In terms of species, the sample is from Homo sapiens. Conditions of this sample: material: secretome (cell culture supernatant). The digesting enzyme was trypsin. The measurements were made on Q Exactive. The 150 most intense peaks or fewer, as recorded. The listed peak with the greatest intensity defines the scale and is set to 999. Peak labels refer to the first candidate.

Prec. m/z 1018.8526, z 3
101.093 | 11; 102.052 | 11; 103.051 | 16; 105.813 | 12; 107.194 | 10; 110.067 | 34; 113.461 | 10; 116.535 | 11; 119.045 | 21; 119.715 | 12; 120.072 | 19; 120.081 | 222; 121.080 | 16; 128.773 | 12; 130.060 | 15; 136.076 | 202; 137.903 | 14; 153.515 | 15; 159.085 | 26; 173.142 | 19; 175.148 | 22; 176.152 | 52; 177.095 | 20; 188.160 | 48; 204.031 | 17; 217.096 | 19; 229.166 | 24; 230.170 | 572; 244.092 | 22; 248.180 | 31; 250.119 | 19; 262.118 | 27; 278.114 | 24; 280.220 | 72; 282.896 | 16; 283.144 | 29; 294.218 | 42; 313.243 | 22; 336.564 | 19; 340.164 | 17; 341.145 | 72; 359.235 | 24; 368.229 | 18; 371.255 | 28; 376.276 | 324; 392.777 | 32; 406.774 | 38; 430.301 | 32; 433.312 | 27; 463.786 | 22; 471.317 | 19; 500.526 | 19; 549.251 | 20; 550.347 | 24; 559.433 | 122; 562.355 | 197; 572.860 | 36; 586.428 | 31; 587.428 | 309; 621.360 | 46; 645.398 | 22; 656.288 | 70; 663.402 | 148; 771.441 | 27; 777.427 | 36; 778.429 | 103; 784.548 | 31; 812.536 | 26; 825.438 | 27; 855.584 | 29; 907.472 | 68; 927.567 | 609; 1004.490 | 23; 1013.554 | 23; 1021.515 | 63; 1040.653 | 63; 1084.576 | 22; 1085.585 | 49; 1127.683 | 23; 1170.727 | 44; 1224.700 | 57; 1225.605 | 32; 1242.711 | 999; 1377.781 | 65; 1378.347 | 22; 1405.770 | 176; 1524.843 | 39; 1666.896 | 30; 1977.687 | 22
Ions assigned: {"376.276": "y(1) +K(tmt)", "562.355": "y(2) +W", "663.402": "y(3) +T", "778.429": "y(4) +D", "907.472": "y(5) +E", "1021.515": "y(6) +N", "1225.605": "y(8) +GF", "587.428": "b(1) +(tmt)-K(tmt)", "294.218": "b(1)++", "371.255": "b(3)++ +PG", "812.536": "b(4) +A", "406.774": "b(4)++", "927.567": "b(5) +D", "1040.653": "b(6) +L", "1127.683": "b(7) +S", "1242.711": "b(8) +D", "1405.770": "b(9) +Y", "1666.896": "b(11) +FN", "645.398": "y(3)-H2O", "1004.490": "y(6)-NH3", "1224.700": "b(8)-H2O", "825.438": "b(11)-NH3++", "559.433": "a(1)", "784.548": "a(4)", "1377.781": "a(9)", "244.092": "internal NE", "250.119": "internal NY-CO", "262.118": "internal FN", "278.114": "internal NY", "341.145": "internal PGAD", "120.081": "imm(F)", "136.076": "imm(Y)", "230.170": "intact tag"}
Proposed peptide: (tmt)-K(tmt)PGADLSDYFNYGFNEDTWK(tmt) [high]
Theoretical neutral mass: 3053.5379 Da; Mass error: -0.6 ppm; Cleavages seen: 16 of 19; Protein match: Pre-mRNA 3'-end-processing factor FIP1 (FIP1L1, Q6UN15); Residues: 167-186; Organism: Homo sapiens; Neutral mass: 3053.536 Da; Stretches of unproven order: P2-G3, F10-N11, G13-F14